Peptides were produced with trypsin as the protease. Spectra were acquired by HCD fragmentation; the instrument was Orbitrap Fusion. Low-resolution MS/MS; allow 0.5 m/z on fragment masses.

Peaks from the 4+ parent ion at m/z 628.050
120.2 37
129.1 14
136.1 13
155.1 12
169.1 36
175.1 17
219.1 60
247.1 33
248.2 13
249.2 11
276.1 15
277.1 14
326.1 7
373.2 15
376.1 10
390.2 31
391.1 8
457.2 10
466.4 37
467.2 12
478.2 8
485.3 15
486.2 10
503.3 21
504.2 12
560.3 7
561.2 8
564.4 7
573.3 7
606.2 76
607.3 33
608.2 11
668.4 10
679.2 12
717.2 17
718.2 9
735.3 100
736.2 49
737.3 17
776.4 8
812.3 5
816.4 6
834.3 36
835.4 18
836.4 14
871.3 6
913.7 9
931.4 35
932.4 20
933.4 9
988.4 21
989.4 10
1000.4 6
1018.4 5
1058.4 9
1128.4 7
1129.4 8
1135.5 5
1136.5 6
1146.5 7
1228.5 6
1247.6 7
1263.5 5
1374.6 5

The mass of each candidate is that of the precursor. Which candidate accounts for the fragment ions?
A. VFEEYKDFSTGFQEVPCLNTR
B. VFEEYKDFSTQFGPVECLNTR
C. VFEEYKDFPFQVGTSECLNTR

Candidate B: VFEEYKDFSTQFGPVECLNTR.

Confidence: high, 99%
Marked peaks:
Imm-F: 120.2
Imm-Y: 136.1
y1: 175.1
a2: 219.1
b2: 247.1
y2: 276.1
y3-17: 373.2
b3: 376.1
y3: 390.2
y3 iso1: 391.1
y8^2: 466.4
y4-18: 485.3
y4: 503.3
b9^2: 573.3
y5: 606.2
y5 iso1: 607.3
b5: 668.4
b11-17^2 or b11-18^2: 679.2
y6-18 or y13-18^2: 717.2
y6: 735.3
y6 iso1: 736.2
y7-18: 816.4
y7: 834.3
y7 iso1: 835.4
y8: 931.4
y8 iso1: 932.4
y9: 988.4
y9 iso1: 989.4
b8: 1058.4
b9-17: 1128.4
y10: 1135.5
b10-18: 1228.5
y11: 1263.5
b11: 1374.6